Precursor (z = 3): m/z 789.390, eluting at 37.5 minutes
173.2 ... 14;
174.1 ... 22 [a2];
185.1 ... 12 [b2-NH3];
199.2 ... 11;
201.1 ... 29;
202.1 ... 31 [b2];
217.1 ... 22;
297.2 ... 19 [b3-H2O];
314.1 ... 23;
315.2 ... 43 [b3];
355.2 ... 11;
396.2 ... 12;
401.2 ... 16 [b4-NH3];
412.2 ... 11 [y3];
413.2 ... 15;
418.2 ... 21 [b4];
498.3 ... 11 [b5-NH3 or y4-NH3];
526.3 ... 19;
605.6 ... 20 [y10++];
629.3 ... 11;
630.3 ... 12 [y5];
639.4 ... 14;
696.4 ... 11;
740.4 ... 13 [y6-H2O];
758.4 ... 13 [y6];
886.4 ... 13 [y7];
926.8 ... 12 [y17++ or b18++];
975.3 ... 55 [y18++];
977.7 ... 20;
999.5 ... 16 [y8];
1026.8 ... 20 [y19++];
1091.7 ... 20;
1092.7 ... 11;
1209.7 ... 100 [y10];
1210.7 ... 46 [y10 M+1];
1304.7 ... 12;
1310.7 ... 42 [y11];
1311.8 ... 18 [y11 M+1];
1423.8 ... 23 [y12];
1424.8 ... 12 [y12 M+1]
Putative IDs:
1) NSLCPSGGNILTPLLQQDCHQK, 99%
PTMs: none | Molecular formula: C99H164N30O33S2 | Theoretical neutral mass: 2365.1518 Da | Explained intensity: 70% | Bonds covered: 11 of 21 | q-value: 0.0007 | Measured neutral mass: 2365.148 Da | Order taken from the database: N1-S2, P5-I10, P13-L14, D18-C19, H20-K22

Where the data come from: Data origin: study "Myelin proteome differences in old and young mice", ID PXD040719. Sample from Mus musculus. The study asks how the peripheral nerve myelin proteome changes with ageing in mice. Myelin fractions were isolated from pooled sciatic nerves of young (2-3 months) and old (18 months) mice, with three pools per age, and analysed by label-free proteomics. Conditions of this sample: strain: C57BL/6J; material: sciatic nerve myelin fraction (pooled nerves); extract: myelin isolated by sucrose gradient ultracentrifugation. The proteins had been digested by trypsin. Precursors were fragmented using HCD; instrument: Orbitrap Fusion Lumos. Fragments were measured at unit resolution, so match them within 0.5 m/z.